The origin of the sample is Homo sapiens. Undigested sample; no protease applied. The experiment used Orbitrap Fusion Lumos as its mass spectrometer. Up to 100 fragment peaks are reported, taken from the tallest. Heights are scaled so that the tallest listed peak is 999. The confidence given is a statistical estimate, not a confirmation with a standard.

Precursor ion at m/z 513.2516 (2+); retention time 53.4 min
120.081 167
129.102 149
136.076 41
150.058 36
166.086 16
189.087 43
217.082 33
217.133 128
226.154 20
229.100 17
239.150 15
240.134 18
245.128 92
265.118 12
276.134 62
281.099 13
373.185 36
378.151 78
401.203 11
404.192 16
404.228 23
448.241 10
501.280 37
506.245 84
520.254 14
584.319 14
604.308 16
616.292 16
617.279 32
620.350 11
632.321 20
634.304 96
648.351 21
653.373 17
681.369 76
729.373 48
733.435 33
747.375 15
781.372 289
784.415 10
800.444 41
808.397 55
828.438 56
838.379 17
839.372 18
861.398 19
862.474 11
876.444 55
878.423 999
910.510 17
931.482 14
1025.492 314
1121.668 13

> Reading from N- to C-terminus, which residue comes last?
It is methionine (M).

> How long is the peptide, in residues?
Its length is 8 residues.

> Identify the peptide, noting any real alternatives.
- FPFQKPMM | secure

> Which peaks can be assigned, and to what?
[(150.058, "y1"), (281.099, "y2"), (378.151, "y3"), (506.245, "y4"), (634.304, "y5"), (781.372, "y6"), (878.423, "y7"), (245.128, "b2"), (520.254, "b4"), (648.351, "b5"), (876.444, "b7"), (617.279, "y5-NH3"), (861.398, "y7-NH3"), (217.133, "a2"), (620.350, "a5"), (1025.492, "p"), (226.154, "int(KP)"), (229.100, "int(PM)"), (276.134, "int(FQ)"), (373.185, "int(PFQ)"), (404.228, "int(FQK)"), (501.280, "int(PFQK)"), (729.373, "int(PFQKPM)"), (120.081, "imm. F")]

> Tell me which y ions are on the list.
y1, y2, y3, y4, y5, y6 and y7.